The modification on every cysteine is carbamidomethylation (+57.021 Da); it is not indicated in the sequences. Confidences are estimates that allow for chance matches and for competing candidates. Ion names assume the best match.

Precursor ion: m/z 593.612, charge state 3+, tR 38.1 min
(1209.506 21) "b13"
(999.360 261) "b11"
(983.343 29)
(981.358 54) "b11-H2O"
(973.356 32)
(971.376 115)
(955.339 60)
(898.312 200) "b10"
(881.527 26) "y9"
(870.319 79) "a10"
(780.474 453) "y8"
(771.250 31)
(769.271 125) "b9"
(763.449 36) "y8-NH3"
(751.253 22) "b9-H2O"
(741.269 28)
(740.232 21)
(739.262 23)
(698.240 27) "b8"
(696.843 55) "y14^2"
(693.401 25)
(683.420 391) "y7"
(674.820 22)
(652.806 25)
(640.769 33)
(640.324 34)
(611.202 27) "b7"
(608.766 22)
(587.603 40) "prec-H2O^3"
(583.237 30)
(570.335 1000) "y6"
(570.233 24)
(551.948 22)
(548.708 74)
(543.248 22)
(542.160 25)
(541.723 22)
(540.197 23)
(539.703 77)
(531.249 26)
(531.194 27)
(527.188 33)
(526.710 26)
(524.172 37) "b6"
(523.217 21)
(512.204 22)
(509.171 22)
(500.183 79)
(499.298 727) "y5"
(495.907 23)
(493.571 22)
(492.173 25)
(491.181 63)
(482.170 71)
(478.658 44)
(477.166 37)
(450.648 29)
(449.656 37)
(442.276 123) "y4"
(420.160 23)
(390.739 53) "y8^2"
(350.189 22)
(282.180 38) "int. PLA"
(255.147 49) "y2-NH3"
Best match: GGGSQDSSAETPLAGGLPR and a sodium ion in place of a proton (+21.982 Da), position not fixed by the fragments
P(correct): 0.90
Organism: Homo sapiens; Precursor neutral mass: 1777.814 Da

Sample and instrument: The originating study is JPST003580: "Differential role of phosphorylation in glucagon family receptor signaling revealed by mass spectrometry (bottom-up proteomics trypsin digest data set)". The sample analysed here came from Homo sapiens. Conditions of this sample: strain: FreeStyle 293-F; material: cells; treatment: vehicle (DMSO); time: 10 min. Proteins were subjected to digestion with trypsin.